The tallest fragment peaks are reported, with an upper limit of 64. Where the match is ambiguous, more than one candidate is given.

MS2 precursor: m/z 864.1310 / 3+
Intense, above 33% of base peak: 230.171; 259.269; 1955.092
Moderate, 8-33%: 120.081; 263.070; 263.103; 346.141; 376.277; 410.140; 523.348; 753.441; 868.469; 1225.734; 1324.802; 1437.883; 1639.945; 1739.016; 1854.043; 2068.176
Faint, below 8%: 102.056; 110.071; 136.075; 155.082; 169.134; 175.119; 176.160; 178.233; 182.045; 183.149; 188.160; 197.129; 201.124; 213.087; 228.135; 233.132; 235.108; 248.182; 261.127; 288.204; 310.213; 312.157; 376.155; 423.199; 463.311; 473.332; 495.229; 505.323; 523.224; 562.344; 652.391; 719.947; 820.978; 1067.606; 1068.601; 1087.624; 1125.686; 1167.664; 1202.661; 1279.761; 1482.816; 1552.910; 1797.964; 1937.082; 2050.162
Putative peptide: FDM[Oxidation]LLTDVSDIVK[TMT6plex]DTEFK[TMT6plex] - 0.99
Modifications: oxidation on M3, a TMT 6/10/11-plex tag on K13 and a TMT 6/10/11-plex tag on K18 | Precursor mass error: +2.2 ppm | Share of listed intensity explained: 61% | Backbone bonds with an ion: 16 of 17 | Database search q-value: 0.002 | Measured neutral mass: 2589.371 Da
Assignments:
E immonium	102.056
F immonium	120.081
intact tag	230.171
internal-M[Oxidation]L-CO	233.132
a2	235.108
internal-M[Oxidation]L	261.127
internal-DM[Oxidation]	263.070
b2	263.103
b3-CH4SO	346.141
internal-DM[Oxidation]L	376.155
y1	376.277
b3	410.140
a4	495.229
b4	523.224
y2	523.348
y3	652.391
y4	753.441
y5	868.469
y6	1225.734
y7	1324.802
y8	1437.883
y9	1552.910
y10	1639.945
y11	1739.016
y12	1854.043
y13-H2O	1937.082
y13	1955.092
y14-H2O	2050.162
y14	2068.176

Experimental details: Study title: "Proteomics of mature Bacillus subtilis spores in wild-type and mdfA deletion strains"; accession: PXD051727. The analysed material came from Bacillus subtilis PY79. Sample conditions: strain: PY79; material: mature spores; extract: high pH reversed-phase peptide fraction; fraction: 3. Proteolysis: trypsin. Spectra were acquired on Orbitrap Fusion.